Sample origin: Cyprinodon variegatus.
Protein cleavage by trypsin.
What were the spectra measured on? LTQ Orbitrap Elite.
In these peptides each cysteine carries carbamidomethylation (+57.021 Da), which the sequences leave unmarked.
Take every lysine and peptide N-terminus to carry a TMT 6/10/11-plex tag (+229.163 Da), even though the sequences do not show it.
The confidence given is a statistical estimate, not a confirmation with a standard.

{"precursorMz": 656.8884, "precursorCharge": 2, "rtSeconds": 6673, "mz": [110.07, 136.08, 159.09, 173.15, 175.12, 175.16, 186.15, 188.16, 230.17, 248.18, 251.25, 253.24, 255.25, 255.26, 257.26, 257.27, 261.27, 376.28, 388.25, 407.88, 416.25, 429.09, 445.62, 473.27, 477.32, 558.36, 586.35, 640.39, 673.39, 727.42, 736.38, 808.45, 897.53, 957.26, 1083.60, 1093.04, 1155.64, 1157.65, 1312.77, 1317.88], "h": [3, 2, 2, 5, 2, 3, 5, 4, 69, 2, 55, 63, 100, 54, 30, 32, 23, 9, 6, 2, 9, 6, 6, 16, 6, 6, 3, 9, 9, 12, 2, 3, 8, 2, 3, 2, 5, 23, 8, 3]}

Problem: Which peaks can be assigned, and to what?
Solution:
230.17	intact tag
473.27	b2
727.42	y4
416.25	b1
376.28	y1
673.39	b4
640.39	y3
897.53	y6
1312.77	prec
388.25	a1
477.32	y2
558.36	a3
586.35	b3
159.09	W immonium
136.08	Y immonium

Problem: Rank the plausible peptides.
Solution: WGISYTK
Reliability: 99%
Next best: none close

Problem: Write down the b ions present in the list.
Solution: b1, b2, b3 and b4.

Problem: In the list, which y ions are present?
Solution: y1, y2, y3, y4 and y6.

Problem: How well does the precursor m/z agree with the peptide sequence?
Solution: Calc. m/z 656.8869, error +2.3 ppm.

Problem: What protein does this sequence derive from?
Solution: C-1-tetrahydrofolate synthase, cytoplasmic (A0A3Q2CY29), residues 302 to 308 (other genes whose proteins hold it: 1).